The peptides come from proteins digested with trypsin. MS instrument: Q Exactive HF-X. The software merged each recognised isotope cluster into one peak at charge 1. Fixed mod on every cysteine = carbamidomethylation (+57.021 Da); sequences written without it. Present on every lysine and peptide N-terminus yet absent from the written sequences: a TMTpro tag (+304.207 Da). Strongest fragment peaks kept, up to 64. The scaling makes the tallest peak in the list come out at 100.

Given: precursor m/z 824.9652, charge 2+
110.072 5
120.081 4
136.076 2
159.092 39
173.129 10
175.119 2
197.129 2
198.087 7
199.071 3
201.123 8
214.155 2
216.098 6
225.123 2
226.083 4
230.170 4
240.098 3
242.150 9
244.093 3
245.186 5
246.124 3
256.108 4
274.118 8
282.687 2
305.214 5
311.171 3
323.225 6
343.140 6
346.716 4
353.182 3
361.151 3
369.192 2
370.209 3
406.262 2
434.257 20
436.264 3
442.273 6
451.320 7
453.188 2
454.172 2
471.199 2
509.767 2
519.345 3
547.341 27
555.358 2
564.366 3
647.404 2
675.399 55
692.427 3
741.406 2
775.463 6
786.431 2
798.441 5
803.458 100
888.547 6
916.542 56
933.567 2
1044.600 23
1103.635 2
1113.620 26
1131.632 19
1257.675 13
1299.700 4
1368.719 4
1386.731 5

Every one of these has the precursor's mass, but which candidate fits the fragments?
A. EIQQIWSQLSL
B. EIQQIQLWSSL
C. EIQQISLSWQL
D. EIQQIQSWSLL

Answer: D
Number of matched b and y ions: 5 for A, 6 for B, 5 for C and 8 for D.

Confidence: 99%
Fragment annotation: 159.092 = imm. W, 173.129 = int. SL-CO, 198.087 = int. QS-H2O, 201.123 = int. SL, 214.155 = int. IQ-CO, 216.098 = int. QS, 242.150 = int. IQ, 245.186 = y2, 246.124 = int. SW-CO, 256.108 = int. SW-H2O, 274.118 = int. SW, 305.214 = tag ion, 343.140 = int. SWS-H2O, 361.151 = int. SWS, 370.209 = int. IQQ, 406.262 = a1, 434.257 = b1, 519.345 = a2, 547.341 = b2, 647.404 = a3, 675.399 = b3, 775.463 = a4, 786.431 = b4-NH3, 803.458 = b4, 888.547 = a5, 916.542 = b5, 1044.600 = b6, 1103.635 = a7, 1113.620 = b7-H2O, 1131.632 = b7, 1299.700 = b8-H2O, 1386.731 = b9-H2O